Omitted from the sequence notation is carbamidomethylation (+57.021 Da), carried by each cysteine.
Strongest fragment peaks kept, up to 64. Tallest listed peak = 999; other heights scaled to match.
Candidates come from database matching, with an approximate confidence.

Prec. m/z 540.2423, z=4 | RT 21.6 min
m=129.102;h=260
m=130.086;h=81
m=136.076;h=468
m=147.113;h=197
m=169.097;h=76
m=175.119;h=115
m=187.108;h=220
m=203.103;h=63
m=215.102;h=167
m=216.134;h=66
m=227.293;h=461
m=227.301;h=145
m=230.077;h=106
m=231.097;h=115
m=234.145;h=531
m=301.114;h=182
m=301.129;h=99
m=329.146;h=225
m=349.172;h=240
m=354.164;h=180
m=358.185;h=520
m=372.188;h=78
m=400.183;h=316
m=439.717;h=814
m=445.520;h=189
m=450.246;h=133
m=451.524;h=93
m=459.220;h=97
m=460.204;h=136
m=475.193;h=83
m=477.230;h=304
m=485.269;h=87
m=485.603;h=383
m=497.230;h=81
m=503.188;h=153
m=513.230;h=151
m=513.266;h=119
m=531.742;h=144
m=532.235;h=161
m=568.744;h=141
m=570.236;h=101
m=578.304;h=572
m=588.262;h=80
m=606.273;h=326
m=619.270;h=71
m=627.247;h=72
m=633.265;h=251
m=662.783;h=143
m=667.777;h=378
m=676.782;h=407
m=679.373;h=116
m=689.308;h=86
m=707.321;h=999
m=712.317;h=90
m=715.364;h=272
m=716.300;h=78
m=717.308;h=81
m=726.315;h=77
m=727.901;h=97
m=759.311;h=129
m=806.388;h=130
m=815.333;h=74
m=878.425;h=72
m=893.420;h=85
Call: VDNALQSGNSQESVTEQDSK and a sodium ion in place of a proton (+21.982 Da), position not fixed by the fragments
Certainty: good
Measured neutral mass: 2156.940 Da
What each peak is:
y1-H2O	129.102
y1-NH3	130.086
y1	147.113
a2	187.108
b2	215.102
y2-H2O	216.134
y2	234.145
int DNA	301.114
b3	329.146
y3	349.172
y6++	354.164
a4	372.188
b4	400.183
y4-H2O	459.220
y4-NH3	460.204
y4	477.230
a5	485.269
b5	513.266
y5-H2O	588.262
y5	606.273
y6-H2O	689.308
y6	707.321
y7	806.388
y8	893.420

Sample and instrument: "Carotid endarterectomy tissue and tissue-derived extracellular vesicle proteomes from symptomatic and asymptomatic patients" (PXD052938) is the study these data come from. The sample was sourced from Homo sapiens. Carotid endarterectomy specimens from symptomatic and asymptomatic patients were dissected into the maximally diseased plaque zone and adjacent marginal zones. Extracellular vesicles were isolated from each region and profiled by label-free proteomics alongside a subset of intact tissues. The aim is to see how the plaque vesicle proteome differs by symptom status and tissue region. Protein cleavage by trypsin. Mass spectrometer: Orbitrap Exploris 480. Fragmentation method: HCD.